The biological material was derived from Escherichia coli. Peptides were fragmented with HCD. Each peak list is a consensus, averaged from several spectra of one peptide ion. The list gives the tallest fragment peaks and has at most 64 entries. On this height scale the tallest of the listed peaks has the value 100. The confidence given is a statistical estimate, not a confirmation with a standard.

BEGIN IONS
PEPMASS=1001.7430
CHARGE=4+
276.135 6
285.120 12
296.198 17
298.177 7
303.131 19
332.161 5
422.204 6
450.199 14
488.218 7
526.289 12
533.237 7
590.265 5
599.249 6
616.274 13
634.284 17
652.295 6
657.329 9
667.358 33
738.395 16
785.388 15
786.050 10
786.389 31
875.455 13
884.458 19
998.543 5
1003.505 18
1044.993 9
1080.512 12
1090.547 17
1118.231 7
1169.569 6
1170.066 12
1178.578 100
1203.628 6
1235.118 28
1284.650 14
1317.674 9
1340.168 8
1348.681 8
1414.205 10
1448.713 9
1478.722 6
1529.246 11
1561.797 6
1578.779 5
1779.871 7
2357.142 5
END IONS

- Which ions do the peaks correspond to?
  1178.58 y22(2+); 667.36 y5; 1235.12 y23(2+); 303.13 b3; 1003.51 y9; 634.28 b6-H2O; 1090.55 y10; 296.20 int PVV; 738.40 y6; 450.20 b4; 1284.65 y24(2+); 875.46 y7; 526.29 int PVVTE; 1170.07 y22-NH3(2+); 1080.51 y20(2+); 285.12 b3-H2O; 1529.25 y28(2+); 1414.21 y26(2+); 786.05 y22(3+); 1317.67 y12; 657.33 int PVVTEM; 1448.71 y13; 1044.99 y19(2+); 1340.17 y25-NH3(2+); 1348.68 y25(2+); 1118.23 y31(3+); 298.18 int TPV; 533.24 b5-H2O; 1779.87 y16; 488.22 int EMQV; 1169.57 y22-H2O(2+); 652.30 b6; 1203.63 y11; 1561.80 y14; 422.20 a4; 276.14 int QF; 1478.72 y27(2+); 1578.78 y29(2+); 332.16 int SML

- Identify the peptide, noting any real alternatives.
  SSQFTTPVVTEMQVIPVAGHDSMLMNLSGAHAPFFTR
Estimated probability: 99%
Other contenders: none

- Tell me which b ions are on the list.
  b3, b4 and b6.